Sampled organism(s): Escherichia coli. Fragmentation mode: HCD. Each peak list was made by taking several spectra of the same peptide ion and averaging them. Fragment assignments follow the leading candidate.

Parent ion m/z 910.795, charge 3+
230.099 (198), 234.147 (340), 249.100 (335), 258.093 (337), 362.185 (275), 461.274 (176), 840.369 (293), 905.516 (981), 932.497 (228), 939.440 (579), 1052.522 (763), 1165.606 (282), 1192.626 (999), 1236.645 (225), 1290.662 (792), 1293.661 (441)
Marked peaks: 234.147: y2 | 461.274: y5 | 905.516: y9 | 1290.662: y12 | 249.100: b2 | 362.185: b3 | 840.369: b7 | 939.440: b8 | 1052.522: b9 | 1165.606: b10 | 1236.645: b11 | 1293.661: b12 | 230.099: int. PC(+57.02)-CO | 258.093: int. PC(+57.02)
Top hit: Q(-17.03)HIPEHDVLLAGFPC(+57.02)QPFSLAGVSK
Assignment confidence: almost certain, 99%
PTMs: cyclisation to pyroglutamate on Q1 and carbamidomethylation on C15
Monoisotopic mass: 2729.3636 Da
Bonds covered: 12 of 24
From protein: DNA-cytosine methyltransferase (dcm, P0AED9)
Order taken from the database: Q1-H2, P4-D7, P14-Q16, P17-L20, A21-V23, S24-K25